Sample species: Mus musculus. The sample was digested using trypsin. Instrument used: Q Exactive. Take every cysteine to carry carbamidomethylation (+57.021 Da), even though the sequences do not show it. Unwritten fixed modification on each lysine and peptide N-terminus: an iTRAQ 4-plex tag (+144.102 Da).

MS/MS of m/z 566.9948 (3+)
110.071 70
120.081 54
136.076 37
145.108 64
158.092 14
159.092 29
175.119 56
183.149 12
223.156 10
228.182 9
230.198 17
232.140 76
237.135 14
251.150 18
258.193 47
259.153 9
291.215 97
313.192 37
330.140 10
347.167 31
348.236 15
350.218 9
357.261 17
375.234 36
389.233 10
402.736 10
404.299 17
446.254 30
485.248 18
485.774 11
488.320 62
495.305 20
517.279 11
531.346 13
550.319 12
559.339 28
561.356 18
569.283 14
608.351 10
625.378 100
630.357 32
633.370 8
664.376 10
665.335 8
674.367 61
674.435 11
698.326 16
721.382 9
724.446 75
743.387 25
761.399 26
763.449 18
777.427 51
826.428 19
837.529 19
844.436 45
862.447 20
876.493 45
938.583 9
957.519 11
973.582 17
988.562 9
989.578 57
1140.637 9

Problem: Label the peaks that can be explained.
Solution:
y1 +R 175.119
y3 +SL 375.234
y4 +L 488.320
y5 +H 625.378
y5^2 313.192
y6 +V 724.446
y7 +I 837.529
y8 +T 938.583
y10 +DS 1140.637
b1 +L 258.193
b2 +M 389.233
b3 +G 446.254
b4 +L 559.339
b5 +D 674.367
b6 +S 761.399
b7 +T 862.447
y1-NH3 158.092
y5-NH3 608.351
b6-H2O 743.387
b7-H2O 844.436
b8-H2O 957.519
a1 230.198
a4 531.346
int(HL-CO) 223.156
int(VH) 237.135
int(HL) 251.150
int(IVH) 350.218
immonium H 110.071
tag ion 145.108

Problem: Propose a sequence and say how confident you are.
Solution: LMGLDSTIVHLSLR (confidence 0.99)

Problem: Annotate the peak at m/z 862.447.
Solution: Peak m/z 862.447 -> b7: the first 7 residues (LMGLDST), charge 1+.